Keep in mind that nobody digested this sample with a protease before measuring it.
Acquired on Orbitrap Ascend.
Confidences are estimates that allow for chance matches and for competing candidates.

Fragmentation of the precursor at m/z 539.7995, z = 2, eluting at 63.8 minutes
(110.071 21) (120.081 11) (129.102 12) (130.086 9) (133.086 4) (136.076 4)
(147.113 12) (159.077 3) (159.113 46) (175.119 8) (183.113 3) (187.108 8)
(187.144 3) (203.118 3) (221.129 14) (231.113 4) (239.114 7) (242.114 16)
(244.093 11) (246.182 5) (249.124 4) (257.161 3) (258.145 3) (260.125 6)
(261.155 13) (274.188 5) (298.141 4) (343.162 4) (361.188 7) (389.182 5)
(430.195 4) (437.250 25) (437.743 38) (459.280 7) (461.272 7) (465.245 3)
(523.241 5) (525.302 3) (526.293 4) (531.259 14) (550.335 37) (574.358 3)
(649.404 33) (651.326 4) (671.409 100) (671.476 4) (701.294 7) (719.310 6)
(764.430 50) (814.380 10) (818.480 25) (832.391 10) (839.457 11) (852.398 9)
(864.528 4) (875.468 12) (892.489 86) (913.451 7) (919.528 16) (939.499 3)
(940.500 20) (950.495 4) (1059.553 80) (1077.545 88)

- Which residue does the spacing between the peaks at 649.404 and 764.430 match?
  The gap equals 115.026 and corresponds to aspartate (D), which has a residue mass of 115.027.

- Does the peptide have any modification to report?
  No modification to report.

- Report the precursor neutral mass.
  It comes to 1077.584 Da, via (m/z − 1.00728) × 2.

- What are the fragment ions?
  {"175.119": "y1", "274.188": "y2", "437.250": "y3", "550.335": "y4", "649.404": "y5", "764.430": "y6", "892.489": "y7", "187.108": "b2", "430.195": "b4", "257.161": "y2-17", "875.468": "y7-17", "437.743": "y7-18^2", "298.141": "b3-17", "159.113": "a2", "343.162": "VQD internal", "136.076": "Y immonium"}

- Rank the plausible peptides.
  {"SVQDVIYVR": 0.99}

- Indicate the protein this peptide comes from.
  Tetraspanin-15 (TSPAN15, O95858), residues 209 to 217.

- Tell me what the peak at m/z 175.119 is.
  The m/z 175.119 peak is y1, meaning the last residue (R), charge 1+.

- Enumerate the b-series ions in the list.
  b2 and b4.